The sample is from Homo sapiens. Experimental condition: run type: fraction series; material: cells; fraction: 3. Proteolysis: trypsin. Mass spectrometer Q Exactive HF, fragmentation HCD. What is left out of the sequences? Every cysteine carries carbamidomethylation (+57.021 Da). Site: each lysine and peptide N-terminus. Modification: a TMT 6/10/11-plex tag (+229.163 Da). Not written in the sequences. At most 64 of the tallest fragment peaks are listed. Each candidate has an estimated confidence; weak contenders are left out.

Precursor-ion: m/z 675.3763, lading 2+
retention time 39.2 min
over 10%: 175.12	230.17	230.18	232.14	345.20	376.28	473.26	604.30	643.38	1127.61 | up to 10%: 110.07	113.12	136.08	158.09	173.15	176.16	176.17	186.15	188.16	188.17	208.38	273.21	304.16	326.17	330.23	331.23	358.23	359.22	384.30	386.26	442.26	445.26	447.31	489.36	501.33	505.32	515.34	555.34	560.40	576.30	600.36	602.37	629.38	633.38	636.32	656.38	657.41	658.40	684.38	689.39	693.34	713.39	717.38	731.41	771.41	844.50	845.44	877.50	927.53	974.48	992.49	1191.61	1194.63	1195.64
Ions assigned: 376.28 -> y(1), 505.32 -> y(2), 633.38 -> y(3), 877.50 -> y(5), 345.20 -> b(1), 473.26 -> b(2), 604.30 -> b(3), 717.38 -> b(4), 845.44 -> b(5), 974.48 -> b(6), 445.26 -> a(2), 576.30 -> a(3), 689.39 -> a(4), 230.17 -> cleaved tag
Ranked matches:
1. DQMLQEK: confident
PTMs: only the fixed ones
Elemental formula: C52[13C]8H102N12[15N]2O18S
Calculated mass: 1348.7426 Da
Share of listed intensity explained: 38%
Protein: Myocardin-related transcription factor A (MRTFA, Q969V6)
Residues: 524-530
Measured neutral mass: 1348.738 Da